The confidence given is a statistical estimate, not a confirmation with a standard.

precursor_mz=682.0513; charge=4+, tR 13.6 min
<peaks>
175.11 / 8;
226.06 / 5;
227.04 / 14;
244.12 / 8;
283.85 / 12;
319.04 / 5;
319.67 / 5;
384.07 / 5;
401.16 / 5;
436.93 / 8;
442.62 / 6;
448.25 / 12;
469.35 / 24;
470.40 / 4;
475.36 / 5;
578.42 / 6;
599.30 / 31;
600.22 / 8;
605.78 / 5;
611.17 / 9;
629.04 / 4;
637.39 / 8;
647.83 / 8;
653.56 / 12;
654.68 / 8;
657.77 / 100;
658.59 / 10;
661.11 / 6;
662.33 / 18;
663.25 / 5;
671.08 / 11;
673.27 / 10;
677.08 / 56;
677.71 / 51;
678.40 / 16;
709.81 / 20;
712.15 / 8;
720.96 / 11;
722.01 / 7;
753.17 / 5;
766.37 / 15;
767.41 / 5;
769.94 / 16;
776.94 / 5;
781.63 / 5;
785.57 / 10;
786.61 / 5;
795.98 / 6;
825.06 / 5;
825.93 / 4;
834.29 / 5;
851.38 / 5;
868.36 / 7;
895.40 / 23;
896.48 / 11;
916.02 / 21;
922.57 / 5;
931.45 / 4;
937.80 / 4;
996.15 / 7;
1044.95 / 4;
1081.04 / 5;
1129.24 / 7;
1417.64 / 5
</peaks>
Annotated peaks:
  175.11 y1
  401.16 y3
  599.30 y5
  769.94 y12 2+
  834.29 y13 2+
  916.02 y14 2+
  611.17 y14 3+
  1044.95 y16 2+
  1129.24 y18 2+
  244.12 b2
  283.85 b5 2+
  637.39 b6
  895.40 b8
  448.25 b8 2+
  1417.64 b12
  605.78 y10-H3PO4 2+
  785.57 y13-H3PO4 2+
  931.45 y15-H3PO4 2+
  996.15 y16-H3PO4 2+
  227.04 b2-NH3
  677.08 b17-H3PO4 3+
  469.35 b4 or y11-H2O 3+
  720.96 y12-H3PO4 2+ or y17 3+
  766.37 b7 or y6
  657.77 parent-H3PO4 4+
  677.71 parent-H2O 4+
  600.22 y5 isotope
  896.48 b8 isotope
Peptide call: SRPQPAEEYEDDTERRS(+79.97)PTPER
How sure: doubtful
Alternatives: SRPQPAEEYEDDT(+79.97)ERRSPTPER (doubtful); SRPQPAEEYEDDTERRSPT(+79.97)PER (doubtful)
These differ only in where the modification sits.

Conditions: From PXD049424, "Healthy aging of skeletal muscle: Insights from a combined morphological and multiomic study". Material from Homo sapiens was analysed. The proteins were cleaved with trypsin. Fragment spectra were generated by HCD and measured on Orbitrap Fusion Lumos. Low-resolution MS/MS; allow 0.5 m/z on fragment masses.